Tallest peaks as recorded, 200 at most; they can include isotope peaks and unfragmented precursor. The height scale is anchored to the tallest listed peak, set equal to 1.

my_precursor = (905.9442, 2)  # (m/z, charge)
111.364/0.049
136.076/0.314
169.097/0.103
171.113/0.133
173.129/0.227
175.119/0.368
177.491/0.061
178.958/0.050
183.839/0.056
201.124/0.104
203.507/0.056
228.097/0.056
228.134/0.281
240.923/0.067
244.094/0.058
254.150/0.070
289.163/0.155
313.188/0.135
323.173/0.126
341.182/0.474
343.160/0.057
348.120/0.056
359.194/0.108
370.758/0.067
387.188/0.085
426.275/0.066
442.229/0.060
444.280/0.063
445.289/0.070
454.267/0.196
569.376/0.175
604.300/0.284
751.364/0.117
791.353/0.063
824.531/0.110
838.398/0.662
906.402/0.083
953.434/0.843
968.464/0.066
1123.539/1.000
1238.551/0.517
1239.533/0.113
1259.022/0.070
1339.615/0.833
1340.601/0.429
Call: LGTSITDGIDSFSVENR
ID confidence: 0.99
Also possible: none
Calculated mass: 1809.8745 Da | Share of listed intensity explained: 69% | Precursor neutral mass: 1809.874 Da
Matched peaks:
ion	m/z
b2	171.11
int SI-28	173.13
y1	175.12
int SI	201.12
int EN	244.09
b3-18	254.15
y2	289.16
b4-18	341.18
int VEN	343.16
b4	359.19
int ITDG	387.19
b5-18	454.27
y5	604.30
y6	751.36
y7	838.40
y8	953.43
y10	1123.54
y11	1238.55
y12	1339.62

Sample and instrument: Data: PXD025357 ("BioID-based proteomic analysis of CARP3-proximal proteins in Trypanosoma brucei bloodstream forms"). Source organism: Trypanosoma brucei. Conditions of this sample: material: cells; time: bloodstream form. Digestion was done with trypsin. MS instrument: Q Exactive. Fragment peaks have been charge-reduced to 1+ wherever their charge could be determined.